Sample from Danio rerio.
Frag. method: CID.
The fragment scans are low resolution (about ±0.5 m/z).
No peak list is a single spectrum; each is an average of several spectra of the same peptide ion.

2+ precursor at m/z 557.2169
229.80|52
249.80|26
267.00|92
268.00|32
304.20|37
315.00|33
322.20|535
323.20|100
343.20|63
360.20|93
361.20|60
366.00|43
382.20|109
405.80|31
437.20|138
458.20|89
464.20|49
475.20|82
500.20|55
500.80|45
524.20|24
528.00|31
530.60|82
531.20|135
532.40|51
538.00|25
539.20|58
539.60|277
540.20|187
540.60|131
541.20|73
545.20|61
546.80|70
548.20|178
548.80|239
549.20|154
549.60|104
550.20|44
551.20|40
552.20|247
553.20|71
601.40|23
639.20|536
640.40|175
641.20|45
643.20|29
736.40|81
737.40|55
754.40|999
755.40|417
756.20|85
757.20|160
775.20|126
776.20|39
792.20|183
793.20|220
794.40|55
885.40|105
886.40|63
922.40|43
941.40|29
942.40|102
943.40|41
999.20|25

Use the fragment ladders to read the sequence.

Precursor: m/z 557.2169; charge: 2+; neutral mass: 1112.419 Da.

From the C-terminus, the y series, with water plus one proton (19.018) as its origin:
y2 322.20: +303.18 = a gap, perhaps F + R, or M(+15.99) + R
y3 437.20: +115.00 = D
y4 552.20: +115.00 = D
y5 639.20: +87.00 = S
y6 754.40: +115.20 = D
y7 885.40: +131.00 = M
y8 942.40: +57.00 = G
How far from the last y ion to MH+? 171.03 = a gap, perhaps G + N

b series (read from the N-terminus; start 1.007, a proton):
b? 360.20: +359.19 = a stretch of undetermined residues
b? 475.20: +115.00 = D
b? 792.20: +317.00 = a gap, perhaps M + W
(MH+ - H2O) less the final b ion: 303.22 = a gap, perhaps F + R, or M(+15.99) + R

Putting the steps together: (171.03 Da)GMDSDD(303.18 Da). This is not a full sequence.

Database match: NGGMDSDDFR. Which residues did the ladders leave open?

- NG: calculated 171.064, observed 171.03
- FR: calculated 303.170, observed 303.18
Its calculated mass is 1112.419 Da, and the precursor gives 1112.419.

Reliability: 99%
Interpreted peaks:
m/z 304.20: y_2-H2O
m/z 322.20: y_2
m/z 343.20: b_4-NH3
m/z 360.20: b_4
m/z 437.20: y_3
m/z 458.20: b_5-NH3
m/z 475.20: b_5
m/z 500.20: y_9(2+)
m/z 545.20: b_6-NH3
m/z 548.20: precursor-H2O(2+)
m/z 552.20: y_4
m/z 553.20: y_4 isotope
m/z 639.20: y_5
m/z 736.40: y_6-H2O
m/z 754.40: y_6
m/z 755.40: y_6 isotope
m/z 775.20: b_8-NH3
m/z 776.20: b_8-NH3 isotope
m/z 792.20: b_8
m/z 885.40: y_7
m/z 886.40: y_7 isotope
m/z 922.40: b_9-NH3
m/z 942.40: y_8
m/z 943.40: y_8 isotope